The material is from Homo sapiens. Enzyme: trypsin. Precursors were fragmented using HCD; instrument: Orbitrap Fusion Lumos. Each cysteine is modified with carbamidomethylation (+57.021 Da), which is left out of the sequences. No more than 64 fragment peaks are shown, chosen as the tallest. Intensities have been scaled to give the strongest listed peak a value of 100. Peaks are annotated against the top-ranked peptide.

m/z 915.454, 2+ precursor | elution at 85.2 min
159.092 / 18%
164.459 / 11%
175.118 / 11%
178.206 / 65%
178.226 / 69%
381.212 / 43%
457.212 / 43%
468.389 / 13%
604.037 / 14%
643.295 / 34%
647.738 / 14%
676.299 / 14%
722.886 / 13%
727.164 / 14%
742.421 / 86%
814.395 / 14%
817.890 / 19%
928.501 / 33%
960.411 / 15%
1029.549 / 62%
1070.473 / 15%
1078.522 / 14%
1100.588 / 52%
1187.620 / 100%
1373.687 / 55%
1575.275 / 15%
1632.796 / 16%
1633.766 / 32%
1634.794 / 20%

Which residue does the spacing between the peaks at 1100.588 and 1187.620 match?
The spacing of 87.032 matches serine (S), whose residue mass is 87.032.

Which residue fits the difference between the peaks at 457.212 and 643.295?
The distance between the peaks is 186.083, which fits the residue mass of tryptophan (W), 186.079.

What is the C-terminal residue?
R, arginine.

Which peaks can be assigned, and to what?
175.118 is y1, 742.421 is y5, 928.501 is y6, 1029.549 is y7, 1100.588 is y8, 1187.620 is y9, 1373.687 is y10, 457.212 is b4, 643.295 is b5, 1070.473 is b9-H2O, 159.092 is imm. W

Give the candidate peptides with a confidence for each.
{"[Gln->pyro-Glu]-QTLMWSATWPK[GG]EVR": "99%"}

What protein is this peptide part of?
Probable ATP-dependent RNA helicase DDX5 (DDX5, P17844), residues 274 to 287; the same sequence is also encoded elsewhere (other genes: 1).

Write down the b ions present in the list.
b4 and b5.